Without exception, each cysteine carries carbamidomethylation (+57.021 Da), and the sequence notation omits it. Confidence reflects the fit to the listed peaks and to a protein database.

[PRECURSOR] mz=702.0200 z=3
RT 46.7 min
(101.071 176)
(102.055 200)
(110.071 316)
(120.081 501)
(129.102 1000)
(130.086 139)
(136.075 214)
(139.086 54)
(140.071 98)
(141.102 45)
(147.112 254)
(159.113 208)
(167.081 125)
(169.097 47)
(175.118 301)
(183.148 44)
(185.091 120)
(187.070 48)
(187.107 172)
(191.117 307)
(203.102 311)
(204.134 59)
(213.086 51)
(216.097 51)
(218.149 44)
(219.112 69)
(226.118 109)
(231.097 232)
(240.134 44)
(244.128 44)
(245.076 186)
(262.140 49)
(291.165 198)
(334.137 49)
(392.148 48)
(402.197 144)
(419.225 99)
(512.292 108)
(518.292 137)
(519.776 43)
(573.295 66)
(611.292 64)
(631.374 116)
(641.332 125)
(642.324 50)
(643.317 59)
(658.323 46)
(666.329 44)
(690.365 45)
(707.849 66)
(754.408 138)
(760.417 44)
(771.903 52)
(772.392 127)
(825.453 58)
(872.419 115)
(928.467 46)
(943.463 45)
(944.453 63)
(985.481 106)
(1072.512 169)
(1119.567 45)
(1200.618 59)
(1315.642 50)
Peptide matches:
#1 AFDEVKVDKSCALEHVTR: 0.99
Mods: only the fixed ones | Elemental formula: C90H146N26O30S | Calculated monoisotopic mass: 2103.0419 Da | Bond coverage: 13 of 17 | Protein match: Pleckstrin homology domain-containing family O member 2 (PLEKHO2, Q8TD55) | Location: 125-142 | Species: Homo sapiens | Neutral mass: 2103.038 Da
Labelled peaks:
102.055 imm E
110.071 imm H
120.081 imm F
175.118 y1
191.117 a2
219.112 b2
334.137 b3
512.292 y4
641.332 y5
658.323 y11++
707.849 y12++
754.408 y6
771.903 y13++
772.392 b7-NH3
825.453 y7
943.463 y16++
985.481 y8
1072.512 y9
1119.567 b10
1200.618 y10
1315.642 y11

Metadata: Sample: Homo sapiens. Recorded for this sample: material: peripheral blood mononuclear cells; treatment: untreated control; extract: cytoplasmic proteins; method: LC-MS/MS, Q Exactive. Digest: trypsin. Note that fragmentation was by HCD.